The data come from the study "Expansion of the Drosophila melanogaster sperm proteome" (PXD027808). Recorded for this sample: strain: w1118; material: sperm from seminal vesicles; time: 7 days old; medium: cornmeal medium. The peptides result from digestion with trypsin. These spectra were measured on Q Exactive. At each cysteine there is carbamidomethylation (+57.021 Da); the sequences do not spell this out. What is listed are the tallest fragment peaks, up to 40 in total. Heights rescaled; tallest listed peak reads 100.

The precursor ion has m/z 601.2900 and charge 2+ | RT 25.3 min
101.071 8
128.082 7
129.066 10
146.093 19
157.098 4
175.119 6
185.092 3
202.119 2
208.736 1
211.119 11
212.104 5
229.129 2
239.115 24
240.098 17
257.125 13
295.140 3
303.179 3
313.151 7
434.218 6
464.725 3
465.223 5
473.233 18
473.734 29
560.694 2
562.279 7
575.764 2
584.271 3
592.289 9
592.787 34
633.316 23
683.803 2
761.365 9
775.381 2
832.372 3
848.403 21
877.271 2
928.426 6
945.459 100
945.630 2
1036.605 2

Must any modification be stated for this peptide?
No, nothing to report.

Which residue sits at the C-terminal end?
The residue is arginine (R).

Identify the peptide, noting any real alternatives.
QQPSQAQMQR (confidence 0.99)

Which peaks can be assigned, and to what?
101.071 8 a_1
128.082 7 n/a
129.066 10 n/a
146.093 19 n/a
157.098 4 int PS-CO
175.119 6 y_1
185.092 3 int PS
202.119 2 n/a
208.736 1 n/a
211.119 11 n/a
212.104 5 n/a
229.129 2 a_2
239.115 24 b_2-H2O
240.098 17 b_2-NH3
257.125 13 b_2
295.140 3 int QPS-H2O
303.179 3 y_2
313.151 7 int QPS
434.218 6 y_3
464.725 3 y_8-NH3^2
465.223 5 n/a
473.233 18 y_8^2
473.734 29 n/a
560.694 2 n/a
562.279 7 y_4
575.764 2 n/a
584.271 3 n/a
592.289 9 parent-H2O^2
592.787 34 n/a
633.316 23 y_5
683.803 2 n/a
761.365 9 n/a
775.381 2 n/a
832.372 3 n/a
848.403 21 y_7
877.271 2 n/a
928.426 6 y_8-NH3
945.459 100 y_8
945.630 2 n/a
1036.605 2 n/a

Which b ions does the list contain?
b2.

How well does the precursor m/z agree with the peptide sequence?
Computed m/z 601.2908, giving -1.3 ppm error.

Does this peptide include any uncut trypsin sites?
Count: 0.